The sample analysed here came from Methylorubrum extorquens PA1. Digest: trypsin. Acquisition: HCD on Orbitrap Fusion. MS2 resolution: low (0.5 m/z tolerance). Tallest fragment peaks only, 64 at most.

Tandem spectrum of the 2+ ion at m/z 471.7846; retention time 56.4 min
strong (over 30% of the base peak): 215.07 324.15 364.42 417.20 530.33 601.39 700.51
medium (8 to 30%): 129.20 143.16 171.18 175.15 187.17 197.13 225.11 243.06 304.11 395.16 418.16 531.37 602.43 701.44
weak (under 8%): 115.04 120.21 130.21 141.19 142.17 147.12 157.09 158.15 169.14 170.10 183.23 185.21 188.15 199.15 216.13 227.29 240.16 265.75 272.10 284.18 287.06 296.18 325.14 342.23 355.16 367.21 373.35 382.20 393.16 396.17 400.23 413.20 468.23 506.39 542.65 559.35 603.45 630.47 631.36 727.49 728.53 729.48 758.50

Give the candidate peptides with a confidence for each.
* EIVAILER: 0.99

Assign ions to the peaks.
y1-H2O 157.09 | y1 175.15 | a2 215.07 | b2-H2O 225.11 | b2 243.06 | y2 304.11 | b3-H2O 324.15 | b3 342.23 | b4-H2O 395.16 | b4-H2O M+1 396.17 | y3-NH3 400.23 | b4 413.20 | y3 417.20 | y3 M+1 418.16 | y4 530.33 | y4 M+1 531.37 | y5 601.39 | y5 M+1 602.43 | y6 700.51 | y6 M+1 701.44